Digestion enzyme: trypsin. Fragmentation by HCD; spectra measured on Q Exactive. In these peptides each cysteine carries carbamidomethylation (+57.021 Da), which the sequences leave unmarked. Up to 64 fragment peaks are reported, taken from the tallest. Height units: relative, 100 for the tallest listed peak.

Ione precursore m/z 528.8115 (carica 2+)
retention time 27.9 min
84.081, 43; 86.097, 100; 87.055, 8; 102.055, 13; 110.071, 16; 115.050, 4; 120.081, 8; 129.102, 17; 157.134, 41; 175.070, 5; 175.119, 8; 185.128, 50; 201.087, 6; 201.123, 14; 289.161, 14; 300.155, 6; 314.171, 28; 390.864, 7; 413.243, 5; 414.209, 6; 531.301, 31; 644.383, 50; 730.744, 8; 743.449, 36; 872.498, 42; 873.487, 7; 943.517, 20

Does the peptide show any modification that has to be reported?
Yes; a diglycine remnant of ubiquitin on K6.

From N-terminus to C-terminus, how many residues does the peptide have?
It has 8 residues.

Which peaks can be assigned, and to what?
86.097 = immonium L/I; 87.055 = immonium N; 102.055 = immonium E; 157.134 = a2; 175.119 = y1; 185.128 = b2; 201.087 = internal-AE; 289.161 = y2; 300.155 = internal-AEV; 314.171 = b3; 413.243 = b4; 531.301 = y3; 644.383 = y4; 743.449 = y5; 872.498 = y6; 943.517 = y7

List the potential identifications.
1) LAEVIK(gg)NR, 99%

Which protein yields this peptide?
Ubiquitin carboxyl-terminal hydrolase 19 (Usp19, Q3UJD6), residues 772 to 779.

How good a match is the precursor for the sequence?
The theoretical m/z is 528.8116, which gives an error of -0.3 ppm.

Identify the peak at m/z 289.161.
mz=289.161; ion=y2; description=the last 2 residues (NR), charge 1+

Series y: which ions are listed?
y1, y2, y3, y4, y5, y6 and y7.